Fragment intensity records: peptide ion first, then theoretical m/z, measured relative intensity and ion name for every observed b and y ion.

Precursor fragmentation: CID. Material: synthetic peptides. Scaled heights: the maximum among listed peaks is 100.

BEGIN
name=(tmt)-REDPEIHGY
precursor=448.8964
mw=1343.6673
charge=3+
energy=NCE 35
m/z	intensità	assegnazione
182.081	1	y1
193.639	2	b1++
239.103	3	y2
315.674	100	b3++
376.162	2	y3
428.722	4	b5++
485.264	4	b6++
489.246	2	y4
553.793	8	b7++
582.304	3	b8++
715.341	23	y6
END

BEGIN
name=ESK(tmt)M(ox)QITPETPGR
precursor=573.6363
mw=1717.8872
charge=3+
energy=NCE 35
m/z	intensità	assegnazione
175.119	3	y1
232.140	1	y2
328.672	19	y6++
329.193	12	y3
361.191	6	b4++
379.196	9	y7++
425.221	9	b5++
430.241	9	y4
481.763	34	b6++
532.286	40	b7++
559.283	16	y5
645.334	3	b9++
656.336	100	y6
695.858	3	b10++
721.375	4	b4
744.384	7	b11++
751.914	3	y11++
757.384	73	y7
772.895	9	b12++
870.468	10	y8
962.518	3	b6
998.527	1	y9
1063.566	3	b7
END

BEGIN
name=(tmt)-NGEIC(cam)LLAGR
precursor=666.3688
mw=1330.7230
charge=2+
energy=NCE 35
m/z	intensità	assegnazione
232.140	4	y2
303.178	11	y3
344.213	26	b1
345.192	7	y6++
401.235	13	b2
416.262	18	y4
466.255	1	y8++
529.346	21	y5
530.277	100	b3
643.361	68	b4
689.376	32	y6
802.460	88	y7
803.392	88	b5
916.476	98	b6
931.503	17	y8
988.524	68	y9
1029.560	63	b7
1100.597	33	b8
1157.619	47	b9
END

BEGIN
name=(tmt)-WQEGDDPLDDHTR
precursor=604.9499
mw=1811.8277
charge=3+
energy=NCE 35
m/z	intensità	assegnazione
207.116	1	y3++
264.630	2	y4++
276.167	2	y2
322.143	2	y5++
378.685	2	y6++
413.226	5	y3
416.250	3	b1
427.212	100	y7++
484.725	20	y8++
528.253	6	y4
542.239	2	y9++
544.308	6	b2
570.749	3	y10++
643.279	23	y5
673.351	8	b3
730.372	2	b4
756.363	8	y6
819.865	3	b12++
845.399	11	b5
853.416	10	y7
960.426	46	b6
968.443	2	y8
END

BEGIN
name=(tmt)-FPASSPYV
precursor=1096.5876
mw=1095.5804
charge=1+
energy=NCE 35
m/z	intensità	assegnazione
377.239	33	b1
378.202	13	y3
465.234	2	y4
474.291	3	b2
545.328	25	b3
552.266	2	y5
623.304	1	y6
632.361	42	b4
719.393	100	b5
720.356	85	y7
816.445	9	b6
979.509	70	b7
END

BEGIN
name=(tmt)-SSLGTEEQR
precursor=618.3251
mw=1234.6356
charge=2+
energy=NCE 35
m/z	intensità	assegnazione
175.119	2	y1
303.178	73	y2
317.202	10	b1
404.234	12	b2
432.220	22	y3
460.228	1	y8++
517.318	33	b3
561.263	16	y4
574.340	35	b4
662.310	3	y5
675.387	17	b5
719.332	21	y6
804.430	60	b6
832.416	10	y7
919.448	15	y8
933.473	100	b7
1061.531	18	b8
END

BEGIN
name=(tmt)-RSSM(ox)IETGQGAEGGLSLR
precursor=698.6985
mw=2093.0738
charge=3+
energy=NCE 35
m/z	intensità	assegnazione
475.252	60	b6++
525.776	40	b7++
545.341	20	y5
602.362	100	y6
618.316	40	b9++
646.827	20	b10++
682.346	60	b11++
731.405	40	y7
746.867	40	b12++
775.378	20	b13++
802.442	20	y8
803.888	20	b14++
859.463	80	y9
860.430	80	b15++
960.488	20	b17++
1044.543	20	y11
1145.591	20	y12
END